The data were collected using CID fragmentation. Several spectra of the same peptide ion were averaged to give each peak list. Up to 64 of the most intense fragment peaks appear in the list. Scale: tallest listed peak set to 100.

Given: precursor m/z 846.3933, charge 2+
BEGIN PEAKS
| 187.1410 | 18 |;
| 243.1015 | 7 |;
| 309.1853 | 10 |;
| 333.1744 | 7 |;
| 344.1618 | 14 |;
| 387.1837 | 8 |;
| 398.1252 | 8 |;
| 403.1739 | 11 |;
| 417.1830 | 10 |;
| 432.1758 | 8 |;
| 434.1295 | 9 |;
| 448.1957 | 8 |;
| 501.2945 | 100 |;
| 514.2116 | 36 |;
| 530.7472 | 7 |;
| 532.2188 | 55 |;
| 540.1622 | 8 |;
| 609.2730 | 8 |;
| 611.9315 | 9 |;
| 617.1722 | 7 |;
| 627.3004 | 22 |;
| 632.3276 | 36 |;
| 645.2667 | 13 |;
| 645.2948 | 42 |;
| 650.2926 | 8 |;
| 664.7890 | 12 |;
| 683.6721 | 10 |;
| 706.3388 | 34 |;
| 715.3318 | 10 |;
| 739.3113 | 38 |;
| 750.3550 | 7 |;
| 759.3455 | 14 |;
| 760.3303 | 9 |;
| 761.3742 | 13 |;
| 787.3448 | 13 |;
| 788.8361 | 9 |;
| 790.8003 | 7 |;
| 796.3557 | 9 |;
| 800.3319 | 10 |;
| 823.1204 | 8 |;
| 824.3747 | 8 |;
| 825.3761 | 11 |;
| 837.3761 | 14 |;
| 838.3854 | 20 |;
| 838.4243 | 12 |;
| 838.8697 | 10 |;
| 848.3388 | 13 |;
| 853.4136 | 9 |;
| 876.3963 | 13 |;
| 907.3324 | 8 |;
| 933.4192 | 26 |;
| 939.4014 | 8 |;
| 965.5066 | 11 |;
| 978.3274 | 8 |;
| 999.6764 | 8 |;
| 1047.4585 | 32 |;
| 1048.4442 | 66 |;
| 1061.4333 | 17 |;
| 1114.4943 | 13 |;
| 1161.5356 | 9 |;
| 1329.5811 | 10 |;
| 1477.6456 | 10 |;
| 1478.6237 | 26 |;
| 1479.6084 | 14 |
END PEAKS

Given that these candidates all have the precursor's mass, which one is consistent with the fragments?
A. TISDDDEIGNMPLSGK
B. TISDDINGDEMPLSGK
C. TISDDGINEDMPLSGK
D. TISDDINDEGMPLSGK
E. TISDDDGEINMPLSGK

B. Number of matched b and y ions: 6 for A, 12 for B, 7 for C, 10 for D and 6 for E.

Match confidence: very strong
Explained peaks:
y5	501.2945
y6	632.3276
y7	761.3742
y8	876.3963
y9	933.4192
y10	1047.4585
y14	1477.6456
y14^2	739.3113
b4	417.1830
b5	532.2188
b6	645.2948
b7	759.3455
y15-NH3^2	787.3448
b5-H2O	514.2116
b6-H2O	627.3004
a2	187.1410
parent-H2O^2	837.3761